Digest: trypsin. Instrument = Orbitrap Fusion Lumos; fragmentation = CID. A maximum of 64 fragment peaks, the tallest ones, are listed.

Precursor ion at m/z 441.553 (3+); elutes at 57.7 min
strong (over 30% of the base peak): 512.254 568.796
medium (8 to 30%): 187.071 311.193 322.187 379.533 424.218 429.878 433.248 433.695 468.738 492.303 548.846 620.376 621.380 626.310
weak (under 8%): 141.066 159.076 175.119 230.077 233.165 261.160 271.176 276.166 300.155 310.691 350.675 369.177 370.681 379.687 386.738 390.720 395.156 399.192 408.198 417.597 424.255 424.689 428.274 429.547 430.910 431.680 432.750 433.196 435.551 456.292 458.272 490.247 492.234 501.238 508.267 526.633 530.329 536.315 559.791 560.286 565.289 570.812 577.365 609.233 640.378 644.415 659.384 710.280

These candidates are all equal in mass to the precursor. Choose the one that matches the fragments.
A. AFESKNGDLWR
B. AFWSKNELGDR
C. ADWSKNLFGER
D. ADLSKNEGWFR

D = ADLSKNEGWFR.

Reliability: secure, 99%
Fragment matches: 159.076 = a2 | 175.119 = y1 | 187.071 = b2 | 300.155 = b3 | 322.187 = y2 | 369.177 = b4-H2O | 370.681 = b7-H2O++ | 379.533 = y9+++ | 379.687 = b7++ | 399.192 = b8-H2O++ | 408.198 = b8++ | 435.551 = precursor-H2O+++ | 468.738 = y7++ | 492.234 = b9-H2O++ | 501.238 = b9++ | 508.267 = y3 | 512.254 = y8++ | 559.791 = y9-H2O++ | 560.286 = y9-NH3++ | 565.289 = y4 | 568.796 = y9++ | 626.310 = y10++